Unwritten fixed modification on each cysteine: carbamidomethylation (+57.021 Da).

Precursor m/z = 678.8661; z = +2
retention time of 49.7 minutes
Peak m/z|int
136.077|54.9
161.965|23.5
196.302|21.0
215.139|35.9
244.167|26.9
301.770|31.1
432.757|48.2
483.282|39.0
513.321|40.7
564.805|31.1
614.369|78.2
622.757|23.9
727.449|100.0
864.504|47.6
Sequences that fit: {"DLYTHLTPIQR": "99%"}
Molecular formula: C61H97N17O18
Calculated mass: 1355.7197 Da
Mass error: -1.5 ppm
Matched intensity: 79%
Measured neutral mass: 1355.718 Da
Peak labels:
513.321,y(4)
614.369,y(5)
727.449,y(6)
864.504,y(7)
432.757,y(7)^2
483.282,y(8)^2
564.805,y(9)^2
215.139,internal LT
136.077,imm. Y

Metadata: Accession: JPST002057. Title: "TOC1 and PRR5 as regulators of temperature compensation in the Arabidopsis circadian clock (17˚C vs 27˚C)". This one is from Arabidopsis thaliana. The study asks how the Arabidopsis circadian clock keeps a near-24 h period across ambient temperatures, focusing on the clock repressors TOC1 and PRR5 and their temperature-dependent ubiquitination and degradation by the E3 ligase LKP2. Digested with trypsin. The peptide ions were fragmented by HCD; the mass spectrometer was Orbitrap Exploris 480.